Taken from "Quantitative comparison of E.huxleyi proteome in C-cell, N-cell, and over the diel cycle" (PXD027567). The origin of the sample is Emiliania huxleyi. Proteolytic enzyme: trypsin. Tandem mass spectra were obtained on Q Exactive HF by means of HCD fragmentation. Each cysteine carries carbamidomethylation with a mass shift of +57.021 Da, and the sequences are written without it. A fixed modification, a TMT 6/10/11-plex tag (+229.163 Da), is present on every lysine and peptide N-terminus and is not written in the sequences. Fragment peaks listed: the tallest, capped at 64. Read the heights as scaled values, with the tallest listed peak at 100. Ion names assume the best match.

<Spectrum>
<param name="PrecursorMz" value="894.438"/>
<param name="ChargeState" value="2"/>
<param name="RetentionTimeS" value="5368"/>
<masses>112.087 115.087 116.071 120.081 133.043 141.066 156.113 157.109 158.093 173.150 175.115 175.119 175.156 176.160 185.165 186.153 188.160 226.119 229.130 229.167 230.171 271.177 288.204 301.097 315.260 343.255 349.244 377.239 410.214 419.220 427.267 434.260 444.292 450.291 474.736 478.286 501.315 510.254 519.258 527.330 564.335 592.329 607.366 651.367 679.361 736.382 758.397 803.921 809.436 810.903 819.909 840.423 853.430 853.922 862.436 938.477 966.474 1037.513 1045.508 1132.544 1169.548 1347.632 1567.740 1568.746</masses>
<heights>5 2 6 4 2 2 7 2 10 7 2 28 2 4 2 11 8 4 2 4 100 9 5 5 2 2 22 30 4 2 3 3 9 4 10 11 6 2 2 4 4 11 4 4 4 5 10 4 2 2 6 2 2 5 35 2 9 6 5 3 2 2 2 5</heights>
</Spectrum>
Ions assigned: 175.119 [y1 +R]; 288.204 [y2 +L]; 444.292 [y4 +GV]; 377.239 [b1 +F]; 478.286 [b2 +T]; 592.329 [b3 +N]; 679.361 [b4 +S]; 736.382 [b5 +G]; 966.474 [b7 +TE]; 1037.513 [b8 +A]; 157.109 [y1-H2O]; 158.093 [y1-NH3]; 271.177 [y2-NH3]; 427.267 [y4-NH3]; 527.330 [y5-CH4SO]; 758.397 [y7-CH4SO]; 1045.508 [y10-CH4SO]; 1132.544 [y11-CH4SO]; 1347.632 [y13-CH4SO]; 349.244 [a1]; 450.291 [a2]; 564.335 [a3]; 651.367 [a4]; 938.477 [a7]; 862.436 [precursor-CH4SO^2+]; 112.087 [imm. R-NH3]; 120.081 [imm. F]; 133.043 [imm. C(cam)]; 230.171 [intact tag]
Sequence: FTNSGTEACM[Oxidation]GVLR
Posterior probability: 0.99
Intensity explained: 72%
Bonds covered: 10 of 13
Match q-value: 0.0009